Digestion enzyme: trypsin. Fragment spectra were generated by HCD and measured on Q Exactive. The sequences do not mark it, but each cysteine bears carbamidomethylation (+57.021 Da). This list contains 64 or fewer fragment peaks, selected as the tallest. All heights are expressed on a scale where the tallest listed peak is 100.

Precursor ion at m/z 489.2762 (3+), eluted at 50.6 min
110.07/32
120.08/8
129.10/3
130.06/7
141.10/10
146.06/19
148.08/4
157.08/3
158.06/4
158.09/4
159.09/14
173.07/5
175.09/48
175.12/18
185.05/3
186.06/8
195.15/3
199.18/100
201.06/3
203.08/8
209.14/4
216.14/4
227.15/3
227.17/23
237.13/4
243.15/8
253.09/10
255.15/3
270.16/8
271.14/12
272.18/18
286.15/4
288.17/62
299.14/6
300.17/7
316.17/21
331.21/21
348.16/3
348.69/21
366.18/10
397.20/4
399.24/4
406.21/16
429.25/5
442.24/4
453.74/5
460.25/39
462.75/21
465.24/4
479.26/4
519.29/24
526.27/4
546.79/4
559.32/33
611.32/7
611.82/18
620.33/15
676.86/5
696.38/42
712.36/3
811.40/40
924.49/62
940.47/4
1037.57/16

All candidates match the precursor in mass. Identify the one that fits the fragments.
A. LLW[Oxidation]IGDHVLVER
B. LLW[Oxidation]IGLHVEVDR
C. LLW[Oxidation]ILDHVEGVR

LLW[Oxidation]ILDHVEGVR, choice C. b and y ion matches: 9 for A, 9 for B and 16 for C.

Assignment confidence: 90%
Annotation:
imm H: 110.07
y1-NH3: 158.09
imm W: 159.09
y1: 175.12
a2: 199.18
internal HV-CO: 209.14
b2: 227.17
internal HV: 237.13
internal DH: 253.09
internal LW[Oxidation]-CO: 288.17
internal LW[Oxidation]: 316.17
y3: 331.21
y6 2+: 348.69
internal LDH: 366.18
y7-H2O 2+: 397.20
y7 2+: 406.21
b3: 429.25
y4-H2O: 442.24
y8-H2O 2+: 453.74
y4: 460.25
y8 2+: 462.75
internal LDHV: 465.24
internal ILDH: 479.26
y9 2+: 519.29
y5: 559.32
y10-H2O 2+: 611.32
y10-NH3 2+: 611.82
y10 2+: 620.33
y11 2+: 676.86
y6: 696.38
y7: 811.40
y8: 924.49
y9: 1037.57